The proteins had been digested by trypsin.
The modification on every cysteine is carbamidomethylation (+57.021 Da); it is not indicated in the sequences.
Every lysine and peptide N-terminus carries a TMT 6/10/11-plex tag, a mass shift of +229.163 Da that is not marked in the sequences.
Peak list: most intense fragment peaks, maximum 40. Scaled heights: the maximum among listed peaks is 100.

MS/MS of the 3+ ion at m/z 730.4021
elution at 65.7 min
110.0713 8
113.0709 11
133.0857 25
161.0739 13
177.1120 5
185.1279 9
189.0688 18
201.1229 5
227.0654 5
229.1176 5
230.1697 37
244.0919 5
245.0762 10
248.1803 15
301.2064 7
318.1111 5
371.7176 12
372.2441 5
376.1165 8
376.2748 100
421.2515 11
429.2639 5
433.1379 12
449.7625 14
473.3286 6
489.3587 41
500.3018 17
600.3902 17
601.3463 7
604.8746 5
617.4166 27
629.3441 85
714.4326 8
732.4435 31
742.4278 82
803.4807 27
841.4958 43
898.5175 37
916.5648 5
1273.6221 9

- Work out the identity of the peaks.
  - y1, 376.2748
- y2, 489.3587
- y3, 617.4166
- y4, 732.4435
- y5, 803.4807
- y6, 916.5648
- b1, 301.2064
- b2, 372.2441
- b3, 429.2639
- b4, 500.3018
- b5, 629.3441
- b6, 742.4278
- b7, 841.4958
- b8, 898.5175
- b11, 1273.6221
- y3-NH3, 600.3902
- y4-H2O, 714.4326
- a5, 601.3463
- internal GM-CO, 161.0739
- internal LA, 185.1279
- internal GM, 189.0688
- internal DL-CO, 201.1229
- internal ED-H2O, 227.0654
- internal DL, 229.1176
- internal DQ, 244.0919
- internal ED, 245.0762
- internal GME, 318.1111
- internal MED, 376.1165
- internal GMED, 433.1379
- whole tag, 230.1697

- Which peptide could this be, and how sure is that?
  AAGAELVGMEDLADQIK (very strong, 99%)

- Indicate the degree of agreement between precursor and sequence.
  Referenced to the computed m/z of 730.4011, the error is +1.3 ppm.

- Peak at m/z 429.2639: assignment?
  At m/z 429.2639 the ion is b3, which denotes the first 3 residues (AAG), charge 1+.